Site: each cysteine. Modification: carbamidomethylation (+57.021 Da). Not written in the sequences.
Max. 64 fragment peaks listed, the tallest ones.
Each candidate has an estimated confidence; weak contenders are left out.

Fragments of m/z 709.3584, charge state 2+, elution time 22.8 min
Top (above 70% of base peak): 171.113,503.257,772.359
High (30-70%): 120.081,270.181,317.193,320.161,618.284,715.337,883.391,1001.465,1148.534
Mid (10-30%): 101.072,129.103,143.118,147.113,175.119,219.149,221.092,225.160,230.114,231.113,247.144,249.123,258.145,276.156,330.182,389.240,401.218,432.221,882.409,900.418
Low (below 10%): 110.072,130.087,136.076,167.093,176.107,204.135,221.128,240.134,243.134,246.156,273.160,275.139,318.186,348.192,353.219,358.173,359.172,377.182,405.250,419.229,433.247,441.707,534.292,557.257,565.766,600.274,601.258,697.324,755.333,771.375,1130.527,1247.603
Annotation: y1 +R at 175.119 | y2 +A at 246.156 | y3 +A at 317.193 | y4 +D at 432.221 | y5 +A at 503.257 | y6 +N[Deamidated] at 618.284 | y7 +P at 715.337 | y7^2 at 358.173 | y8 +G at 772.359 | y9 +Q at 900.418 | y10 +T at 1001.465 | y11 +F at 1148.534 | y12 +V at 1247.603 | b2 +VA at 171.113 | b3 +V at 270.181 | y6-H2O at 600.274 | y6-NH3 at 601.258 | y7-H2O at 697.324 | y8-NH3 at 755.333 | y9-H2O at 882.409 | y9-NH3 at 883.391 | y9-H2O^2 at 441.707 | y11-H2O at 1130.527 | y11-H2O^2 at 565.766 | a2 at 143.118 | int VF-CO at 219.149 | int FT-CO at 221.128 | int TQ at 230.114 | int FT-H2O at 231.113 | int VF at 247.144 | int FT at 249.123 | int VFT-H2O at 330.182 | int VFT at 348.192 | int FTQ-H2O at 359.172 | int FTQ at 377.182 | int AVFT at 419.229 | immonium Q at 101.072 | immonium F at 120.081
Match: VAVFTQGPN[Deamidated]ADAAR
How sure: firm
Modified residues: deamidation on N9 | Chemical formula: C61H96N18O21 | Calculated monoisotopic mass: 1416.6997 Da | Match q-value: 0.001 | Precursor neutral mass: 1416.702 Da

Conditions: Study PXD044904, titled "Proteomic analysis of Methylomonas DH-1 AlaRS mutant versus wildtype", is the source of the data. Sample organism: Methylomonas sp. Enzyme: trypsin. The spectra come from Q Exactive Plus, and fragmentation was by HCD.